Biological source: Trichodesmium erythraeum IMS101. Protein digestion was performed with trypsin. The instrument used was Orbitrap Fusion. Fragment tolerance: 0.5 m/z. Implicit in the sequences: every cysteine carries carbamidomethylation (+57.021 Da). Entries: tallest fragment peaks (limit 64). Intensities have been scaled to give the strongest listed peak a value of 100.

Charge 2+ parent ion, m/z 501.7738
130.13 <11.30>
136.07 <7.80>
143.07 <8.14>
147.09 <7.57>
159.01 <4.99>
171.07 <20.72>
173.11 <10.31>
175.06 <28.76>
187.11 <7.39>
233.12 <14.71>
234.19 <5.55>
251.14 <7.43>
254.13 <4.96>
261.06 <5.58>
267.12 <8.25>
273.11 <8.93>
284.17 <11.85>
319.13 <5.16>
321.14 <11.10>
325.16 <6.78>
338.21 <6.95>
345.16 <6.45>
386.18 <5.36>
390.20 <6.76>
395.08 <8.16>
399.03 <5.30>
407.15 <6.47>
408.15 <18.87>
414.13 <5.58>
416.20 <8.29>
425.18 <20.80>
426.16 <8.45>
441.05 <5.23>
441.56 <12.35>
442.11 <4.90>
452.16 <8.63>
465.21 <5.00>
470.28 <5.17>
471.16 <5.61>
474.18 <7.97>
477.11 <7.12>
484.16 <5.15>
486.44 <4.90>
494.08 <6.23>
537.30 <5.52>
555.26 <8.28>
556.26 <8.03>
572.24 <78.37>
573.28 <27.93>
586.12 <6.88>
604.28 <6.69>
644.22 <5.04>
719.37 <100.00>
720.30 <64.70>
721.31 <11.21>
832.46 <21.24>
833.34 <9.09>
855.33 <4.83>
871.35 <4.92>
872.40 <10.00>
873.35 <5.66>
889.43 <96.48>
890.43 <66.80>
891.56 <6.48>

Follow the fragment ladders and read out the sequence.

The precursor has m/z 501.7738 and charge 2+, which gives a neutral mass of 1001.533 Da.

The y-ion series, read from the C-terminus, with a start of 19.018 (water plus a proton):
y1 175.06: +156.04 = R
y2 338.21: +163.15 = Y
y3 425.18: +86.97 = S
y4 572.24: +147.06 = F
y5 719.37: +147.13 = F
y6 832.46: +113.09 = L/I
y7 889.43: +56.97 = G
From the final y ion to the whole peptide (MH+): 113.11 = L/I

b fragments, read from the N-terminus, starting with one proton (1.007):
b2 171.07: +170.06 = a mass that would fit A + V, or G + L/I
b3 284.17: +113.10 = L/I

The peptide IGLFFSYR is the match, with a theoretical mass of 1001.533 Da. The ladders do not distinguish L from I.

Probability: 99%
Peaks accounted for:
  719.37 y5
  889.43 y7
  572.24 y4
  890.43 y7 M+1
  175.06 y1
  573.28 y4 M+1
  832.46 y6
  425.18 y3
  171.07 b2
  408.15 y3-NH3
  284.17 b3
  321.14 y2-NH3
  872.40 y7-NH3
  833.34 y6 M+1
  555.26 y4-NH3
  267.12 b3-NH3
  143.07 a2
  136.07 Y immonium
  338.21 y2
  407.15 y3-H2O
  873.35 y7-NH3 M+1
  871.35 y7-H2O